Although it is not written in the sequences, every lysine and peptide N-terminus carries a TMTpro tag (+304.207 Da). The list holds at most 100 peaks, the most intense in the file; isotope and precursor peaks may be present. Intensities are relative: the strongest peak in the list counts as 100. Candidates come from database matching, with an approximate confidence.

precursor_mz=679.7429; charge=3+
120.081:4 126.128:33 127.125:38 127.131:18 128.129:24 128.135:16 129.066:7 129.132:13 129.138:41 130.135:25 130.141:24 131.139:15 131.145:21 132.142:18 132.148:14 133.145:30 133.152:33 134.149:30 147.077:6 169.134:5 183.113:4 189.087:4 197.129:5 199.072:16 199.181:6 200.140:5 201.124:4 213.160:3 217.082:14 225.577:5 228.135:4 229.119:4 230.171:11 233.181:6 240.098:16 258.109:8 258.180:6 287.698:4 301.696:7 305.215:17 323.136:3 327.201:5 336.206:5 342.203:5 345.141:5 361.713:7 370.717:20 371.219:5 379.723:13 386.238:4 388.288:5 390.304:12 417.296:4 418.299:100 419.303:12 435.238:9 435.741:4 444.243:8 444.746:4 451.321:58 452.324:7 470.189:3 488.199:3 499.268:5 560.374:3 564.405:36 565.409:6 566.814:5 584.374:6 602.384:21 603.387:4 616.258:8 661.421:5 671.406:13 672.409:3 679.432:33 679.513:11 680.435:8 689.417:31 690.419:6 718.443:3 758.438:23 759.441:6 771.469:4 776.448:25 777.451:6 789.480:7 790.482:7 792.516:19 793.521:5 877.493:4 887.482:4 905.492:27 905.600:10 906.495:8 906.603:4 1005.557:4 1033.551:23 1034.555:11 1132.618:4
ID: LPSSSEQVILDLK
Assignment confidence: 0.99
Also possible: none
Elemental formula: C79[13C]14H159N17[15N]4O28
Calculated mass: 2036.2015 Da
Error: +2.7 ppm
Explained intensity: 80%
Bond coverage: 10 of 12
Neutral mass: 2036.207 Da
Assignments: 418.299 -> b1, 451.321 -> y1, 129.138 -> tag reporter, 127.125 -> tag reporter, 564.405 -> y2, 133.152 -> tag reporter, 126.128 -> tag reporter, 689.417 -> b4, 134.149 -> tag reporter, 133.145 -> tag reporter, 905.492 -> b6, 776.448 -> b5, 130.135 -> tag reporter, 128.129 -> tag reporter, 130.141 -> tag reporter, 758.438 -> b5-H2O, 1033.551 -> b7, 131.145 -> tag reporter, 602.384 -> b3, 792.516 -> y4, 127.131 -> tag reporter, 132.142 -> tag reporter, 305.215 -> intact tag, 199.072 -> internal SE-H2O, 240.098 -> internal EQ-H2O, 128.135 -> tag reporter, 131.139 -> tag reporter, 132.148 -> tag reporter, 217.082 -> internal SE, 671.406 -> b4-H2O, 129.132 -> tag reporter, 390.304 -> a1, 419.303 -> b1 13C, 1034.555 -> b7 13C, 905.600 -> y5, 906.495 -> b6 13C, 616.258 -> internal PSSSEQ, 258.109 -> internal EQ, 452.324 -> y1 13C, 690.419 -> b4 13C, 759.441 -> b5-H2O 13C, 565.409 -> y2 13C, 584.374 -> b3-H2O, 777.451 -> b5 13C, 661.421 -> y3-H2O, 793.521 -> y4 13C, 345.141 -> internal SEQ, 200.140 -> internal QV-CO, 342.203 -> internal ILD, 877.493 -> a6, 1132.618 -> b8, 189.087 -> internal SE-CO, 1005.557 -> a7, 201.124 -> internal LD-CO, 887.482 -> b6-H2O, 603.387 -> b3 13C, 228.135 -> internal QV, 906.603 -> y5 13C, 229.119 -> internal LD, 213.160 -> internal VI, 672.409 -> b4-H2O 13C, 488.199 -> internal PSSSE

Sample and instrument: The material is from Rattus norvegicus. Proteolytic enzyme: trypsin. Tandem mass spectra were obtained on Orbitrap Fusion by means of HCD fragmentation.